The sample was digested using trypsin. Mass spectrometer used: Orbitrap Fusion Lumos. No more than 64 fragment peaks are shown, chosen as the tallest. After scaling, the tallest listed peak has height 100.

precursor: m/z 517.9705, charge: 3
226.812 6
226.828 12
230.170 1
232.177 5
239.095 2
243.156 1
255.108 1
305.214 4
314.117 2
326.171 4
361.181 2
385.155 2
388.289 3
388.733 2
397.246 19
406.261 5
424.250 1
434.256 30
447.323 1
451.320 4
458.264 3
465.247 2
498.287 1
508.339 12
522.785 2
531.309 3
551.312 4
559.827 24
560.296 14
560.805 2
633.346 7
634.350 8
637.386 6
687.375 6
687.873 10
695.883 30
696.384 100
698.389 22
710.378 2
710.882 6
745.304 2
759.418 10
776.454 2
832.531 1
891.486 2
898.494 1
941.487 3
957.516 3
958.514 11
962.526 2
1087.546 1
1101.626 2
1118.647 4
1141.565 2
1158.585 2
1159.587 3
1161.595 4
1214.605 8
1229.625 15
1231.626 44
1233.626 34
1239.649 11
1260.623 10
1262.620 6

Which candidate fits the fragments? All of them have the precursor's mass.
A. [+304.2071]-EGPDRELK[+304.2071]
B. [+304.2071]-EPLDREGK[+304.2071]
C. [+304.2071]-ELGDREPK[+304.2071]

B fits best. b and y ions matched to peaks: 5 for A, 11 for B and 4 for C.

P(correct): 99%
Fragment assignments: 434.26 [b1]; 559.83 [y7^2+]; 397.25 [y4^2+]; 508.34 [y2]; 759.42 [b4]; 637.39 [y3]; 406.26 [a1]; 451.32 [y1]; 305.21 [cleaved tag]; 326.17 [int. PLD]; 1118.65 [y7]; 551.31 [y7-NH3^2+]; 458.26 [b5^2+]; 531.31 [b2]; 522.79 [b6^2+]; 776.45 [y4-NH3]; 891.49 [y5-NH3]; 1101.63 [y7-NH3]; 388.73 [y4-NH3^2+]; 898.49 [b5-NH3]